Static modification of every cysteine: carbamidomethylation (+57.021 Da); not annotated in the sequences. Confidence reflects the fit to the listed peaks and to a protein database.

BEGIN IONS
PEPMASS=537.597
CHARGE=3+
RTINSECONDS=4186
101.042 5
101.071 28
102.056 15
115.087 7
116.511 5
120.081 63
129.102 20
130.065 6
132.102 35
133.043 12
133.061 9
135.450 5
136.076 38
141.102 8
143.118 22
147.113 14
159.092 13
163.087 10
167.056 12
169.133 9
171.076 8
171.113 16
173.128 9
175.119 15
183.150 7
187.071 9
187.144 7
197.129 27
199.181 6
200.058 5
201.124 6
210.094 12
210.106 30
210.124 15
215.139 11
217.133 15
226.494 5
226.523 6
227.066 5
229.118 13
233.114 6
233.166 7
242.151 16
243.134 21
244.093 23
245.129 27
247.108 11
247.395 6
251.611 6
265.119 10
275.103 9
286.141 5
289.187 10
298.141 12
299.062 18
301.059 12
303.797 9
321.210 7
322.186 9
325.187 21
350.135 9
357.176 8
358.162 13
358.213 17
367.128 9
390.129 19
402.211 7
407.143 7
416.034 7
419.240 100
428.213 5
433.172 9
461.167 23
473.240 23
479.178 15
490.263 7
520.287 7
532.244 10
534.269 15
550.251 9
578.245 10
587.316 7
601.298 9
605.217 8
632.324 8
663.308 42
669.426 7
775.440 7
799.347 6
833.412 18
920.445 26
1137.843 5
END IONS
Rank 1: EYDAVISGIEDPFR, probability 99%
Mods: none; Formula: C72H107N17O25; Explained intensity: 38%; Measured neutral mass: 1609.769 Da; Stretches of unproven order: E1-A4, G8-I9
What each peak is: 419.240 (y(3)), 120.081 (Imm-F), 663.308 (y(5)), 136.076 (Imm-Y), 920.445 (y(8)), 461.167 (b(4)-H2O), 390.129 (b(3)-H2O), 833.412 (y(7)), 175.119 (y(1)), 102.056 (a(1)), 210.124 (y(3)++), 479.178 (b(4)), 534.269 (y(4)), 358.162 (IED internal), 578.245 (b(5)), 265.119 (a(2)), 322.186 (y(2)), 350.135 (YDA internal), 275.103 (b(2)-H2O), 550.251 (a(5)), 402.211 (y(3)-NH3), 286.141 (DAV internal)

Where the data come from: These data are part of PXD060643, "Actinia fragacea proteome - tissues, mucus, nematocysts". Organism: Actinia fragacea. Recorded for this sample: extract: SDT buffer protein extract, trypsin digest. Digestion protease: trypsin. For these measurements the instrument was Q Exactive HF and fragmentation was done by HCD.